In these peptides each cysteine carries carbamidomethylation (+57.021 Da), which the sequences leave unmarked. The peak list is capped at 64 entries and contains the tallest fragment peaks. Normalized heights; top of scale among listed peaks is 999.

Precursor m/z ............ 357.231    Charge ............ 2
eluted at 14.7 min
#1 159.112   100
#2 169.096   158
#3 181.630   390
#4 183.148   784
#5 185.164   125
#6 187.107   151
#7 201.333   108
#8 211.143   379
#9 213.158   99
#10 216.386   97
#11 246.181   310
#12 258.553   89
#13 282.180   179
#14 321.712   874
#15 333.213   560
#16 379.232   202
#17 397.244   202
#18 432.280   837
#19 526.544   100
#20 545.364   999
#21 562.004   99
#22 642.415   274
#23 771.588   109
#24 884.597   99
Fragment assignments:
246.181: y2 +VK
333.213: y3 +S
432.280: y4 +V
545.364: y5 +I
642.415: y6 +P
321.712: y6^2
169.096: b2 +AP
282.180: b3 +I
159.112: VS-CO internal
183.148: PI-CO internal
185.164: IV-CO internal
187.107: VS internal
211.143: PI internal
213.158: IV internal
397.244: PIVS internal
Possible sequences:
  APIVSVK 99%
Mods: none
Cleavages seen: 5 of 6
Order not shown by the fragments: V6-K7

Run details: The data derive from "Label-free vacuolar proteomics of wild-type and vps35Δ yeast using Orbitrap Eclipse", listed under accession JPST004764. The sample analysed here came from Saccharomyces cerevisiae. Experimental condition: strain: BY4741; material: isolated vacuoles; genotype: vps35 deletion; time: stationary phase. The peptides come from proteins digested with trypsin. Acquired on Orbitrap Eclipse with HCD.